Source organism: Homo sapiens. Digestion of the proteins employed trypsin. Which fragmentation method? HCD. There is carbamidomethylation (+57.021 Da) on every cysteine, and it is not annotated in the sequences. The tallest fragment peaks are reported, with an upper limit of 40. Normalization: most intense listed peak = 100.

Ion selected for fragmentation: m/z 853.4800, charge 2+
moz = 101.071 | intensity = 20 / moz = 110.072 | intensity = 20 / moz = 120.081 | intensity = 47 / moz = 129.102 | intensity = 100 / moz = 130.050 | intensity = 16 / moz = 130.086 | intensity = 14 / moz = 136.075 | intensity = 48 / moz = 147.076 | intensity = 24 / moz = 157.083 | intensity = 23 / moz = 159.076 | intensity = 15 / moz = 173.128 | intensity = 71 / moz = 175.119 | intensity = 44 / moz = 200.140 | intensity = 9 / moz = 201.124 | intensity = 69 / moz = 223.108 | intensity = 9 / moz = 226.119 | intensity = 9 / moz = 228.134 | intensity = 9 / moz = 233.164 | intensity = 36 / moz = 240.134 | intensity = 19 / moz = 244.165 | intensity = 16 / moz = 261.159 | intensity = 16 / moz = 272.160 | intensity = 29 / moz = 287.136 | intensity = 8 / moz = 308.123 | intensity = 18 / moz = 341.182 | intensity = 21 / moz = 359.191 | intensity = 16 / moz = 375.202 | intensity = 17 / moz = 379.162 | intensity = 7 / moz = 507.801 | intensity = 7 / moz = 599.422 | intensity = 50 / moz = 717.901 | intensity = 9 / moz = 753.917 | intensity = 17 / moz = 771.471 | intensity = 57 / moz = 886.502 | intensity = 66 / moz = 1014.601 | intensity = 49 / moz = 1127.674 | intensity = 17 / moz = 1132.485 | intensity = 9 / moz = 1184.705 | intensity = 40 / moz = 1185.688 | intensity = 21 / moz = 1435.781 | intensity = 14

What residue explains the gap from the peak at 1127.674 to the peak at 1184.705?
Difference 57.031, in line with glycine (G) (residue mass 57.021).

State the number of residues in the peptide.
16 residues long.

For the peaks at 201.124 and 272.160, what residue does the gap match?
The gap equals 71.036 and corresponds to alanine (A), which has a residue mass of 71.037.

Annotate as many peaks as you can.
| m/z | ion |
|---|---|
| 136.075 | imm Y |
| 159.076 | int AS |
| 173.128 | a2 |
| 175.119 | y1 |
| 201.124 | b2 |
| 244.165 | a3 |
| 272.160 | b3 |
| 308.123 | int SYG |
| 341.182 | b4-H2O |
| 359.191 | b4 |
| 379.162 | int ASYG |
| 507.801 | y9++ |
| 599.422 | y5 |
| 717.901 | y13++ |
| 771.471 | y7 |
| 886.502 | y8 |
| 1014.601 | y9 |
| 1127.674 | y10 |
| 1184.705 | y11 |

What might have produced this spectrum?
SLASYGLKDGDVVILR
Confidence: 99%

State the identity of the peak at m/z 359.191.
That peak, m/z 359.191, is b4: the first 4 residues (SLAS), charge 1+.